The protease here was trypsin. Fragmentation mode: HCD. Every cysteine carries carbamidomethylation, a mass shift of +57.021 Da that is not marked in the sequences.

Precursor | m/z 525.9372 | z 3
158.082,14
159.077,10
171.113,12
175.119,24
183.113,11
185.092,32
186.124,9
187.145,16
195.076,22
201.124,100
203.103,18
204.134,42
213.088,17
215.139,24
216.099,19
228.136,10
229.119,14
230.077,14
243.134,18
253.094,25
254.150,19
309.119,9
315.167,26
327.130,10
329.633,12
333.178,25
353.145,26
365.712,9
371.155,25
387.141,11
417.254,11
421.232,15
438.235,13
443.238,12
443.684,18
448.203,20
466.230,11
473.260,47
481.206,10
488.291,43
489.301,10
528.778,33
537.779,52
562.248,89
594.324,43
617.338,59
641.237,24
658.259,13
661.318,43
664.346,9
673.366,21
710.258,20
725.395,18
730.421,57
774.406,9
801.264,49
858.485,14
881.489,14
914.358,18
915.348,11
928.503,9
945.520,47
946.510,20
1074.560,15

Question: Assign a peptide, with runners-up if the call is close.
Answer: ETGTLESQLEANKR - 99%

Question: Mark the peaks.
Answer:
ion	m/z
y(1)	175.119
a(2)	203.103
b(2)-H2O	213.088
y(6)(2+)	365.712
b(4)-H2O	371.155
y(3)	417.254
y(7)-NH3(2+)	421.232
y(8)(2+)	473.260
y(4)	488.291
y(9)-H2O(2+)	528.778
y(9)(2+)	537.779
y(10)(2+)	594.324
y(5)	617.338
y(12)-H2O(2+)	664.346
y(12)(2+)	673.366
y(6)	730.421
y(7)	858.485
y(8)-NH3	928.503
y(8)	945.520
y(9)	1074.560
Probably mixed in: DLDHCCLVNDEGK, 3+, precursor 525.56. Ions: y(2) 204.134, b(2) 229.119, y(3) 333.178, y(4) 448.203, b(4) 481.206, y(5) 562.248, b(5) 641.237, y(6) 661.318, b(6) 801.264